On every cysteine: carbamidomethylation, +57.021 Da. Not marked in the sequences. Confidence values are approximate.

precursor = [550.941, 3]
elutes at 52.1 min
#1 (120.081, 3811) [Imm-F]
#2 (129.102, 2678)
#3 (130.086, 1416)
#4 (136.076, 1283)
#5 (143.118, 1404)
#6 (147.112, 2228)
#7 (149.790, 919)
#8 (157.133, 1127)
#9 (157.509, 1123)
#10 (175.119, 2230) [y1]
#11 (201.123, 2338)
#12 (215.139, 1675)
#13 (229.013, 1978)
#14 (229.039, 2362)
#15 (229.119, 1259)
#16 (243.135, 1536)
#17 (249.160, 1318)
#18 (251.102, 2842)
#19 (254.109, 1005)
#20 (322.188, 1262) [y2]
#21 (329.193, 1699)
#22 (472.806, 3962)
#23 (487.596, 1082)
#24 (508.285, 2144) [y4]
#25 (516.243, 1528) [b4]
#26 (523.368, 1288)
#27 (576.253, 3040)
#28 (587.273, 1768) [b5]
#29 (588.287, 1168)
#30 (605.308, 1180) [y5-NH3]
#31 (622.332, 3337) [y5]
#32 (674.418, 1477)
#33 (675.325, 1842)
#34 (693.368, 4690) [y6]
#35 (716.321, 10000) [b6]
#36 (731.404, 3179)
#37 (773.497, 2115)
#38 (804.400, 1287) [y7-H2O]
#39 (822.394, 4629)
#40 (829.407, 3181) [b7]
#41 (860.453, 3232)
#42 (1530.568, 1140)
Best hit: TREEAELEANSVFR
Estimated probability: 0.99
Mods: none | Calculated monoisotopic mass: 1649.8009 Da | Bond coverage: 9 of 13 | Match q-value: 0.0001 | Taxon: Homo sapiens | Observed mass: 1649.801 Da | Residues the ladder does not order: T1-E4, S11-V12

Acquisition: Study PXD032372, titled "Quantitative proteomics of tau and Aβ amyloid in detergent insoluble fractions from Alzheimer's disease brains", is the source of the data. Sample species: Homo sapiens. The sample: material: frontal cortex; clinical group: Alzheimer's disease. Protein digestion was performed with trypsin. Mass spectrometer: Orbitrap Eclipse. Fragmentation method: HCD.